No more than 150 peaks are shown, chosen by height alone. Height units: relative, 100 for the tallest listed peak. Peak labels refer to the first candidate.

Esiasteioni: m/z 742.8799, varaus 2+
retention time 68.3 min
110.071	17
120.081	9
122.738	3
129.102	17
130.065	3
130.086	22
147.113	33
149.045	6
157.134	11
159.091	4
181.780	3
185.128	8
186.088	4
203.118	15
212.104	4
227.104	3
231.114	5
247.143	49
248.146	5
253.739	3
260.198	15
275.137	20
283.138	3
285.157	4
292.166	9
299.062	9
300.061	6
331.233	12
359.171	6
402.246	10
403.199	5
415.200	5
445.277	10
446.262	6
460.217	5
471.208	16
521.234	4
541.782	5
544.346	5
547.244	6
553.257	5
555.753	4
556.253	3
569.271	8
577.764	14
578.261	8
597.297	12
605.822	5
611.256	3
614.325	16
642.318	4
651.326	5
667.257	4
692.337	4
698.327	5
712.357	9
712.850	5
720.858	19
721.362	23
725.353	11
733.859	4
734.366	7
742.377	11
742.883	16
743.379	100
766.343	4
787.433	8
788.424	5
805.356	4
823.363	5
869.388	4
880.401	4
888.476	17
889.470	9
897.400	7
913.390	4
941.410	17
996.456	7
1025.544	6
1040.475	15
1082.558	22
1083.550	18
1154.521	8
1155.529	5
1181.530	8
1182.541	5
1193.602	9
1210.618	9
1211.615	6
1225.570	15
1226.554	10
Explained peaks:
- 147.113: y1 +K
- 260.198: y2 +I
- 331.233: y3 +A
- 445.277: y4 +N
- 544.346: y5 +V
- 787.433: y7 +NE
- 888.476: y8 +T
- 1025.544: y9 +H
- 1082.558: y10 +G
- 541.782: y10²⁺
- 1210.618: y11 +Q
- 605.822: y11²⁺
- 275.137: b2 +(+26.02)-TF
- 403.199: b3 +Q
- 460.217: b4 +G
- 698.327: b6 +HT
- 941.410: b8 +NE
- 471.208: b8²⁺
- 1040.475: b9 +V
- 1154.521: b10 +N
- 577.764: b10²⁺
- 1225.570: b11 +A
- 129.102: y1-H2O
- 130.086: y1-NH3
- 1193.602: y11-NH3
- 597.297: y11-NH3²⁺
- 247.143: a2
- 733.859: precursor-H2O²⁺
- 734.366: precursor-NH3²⁺
- 742.883: precursor²⁺
- 157.134: int(AI-CO)
- 185.128: int(AI)
- 186.088: int(QG)
- 285.157: int(VNA)
- 110.071: imm H
- 120.081: imm F
- 248.146: a2 M+1
- 578.261: b10²⁺ M+1
- 1155.529: b10 M+1
- 1211.615: y11 M+1
Matches:
* (+26.02)-TFQGHTNEVNAIK (55%)
Precursor neutral mass: 1483.745 Da

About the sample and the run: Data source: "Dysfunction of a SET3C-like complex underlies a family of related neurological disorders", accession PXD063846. This sample is of Mus musculus origin. The sample: strain: Flp-In T-REx 293; material: cells; genotype: TBLR1 knockout; treatment: bait: wild-type TBLR1-mCherry. Cleavage enzyme: trypsin. The spectra were recorded with HCD fragmentation.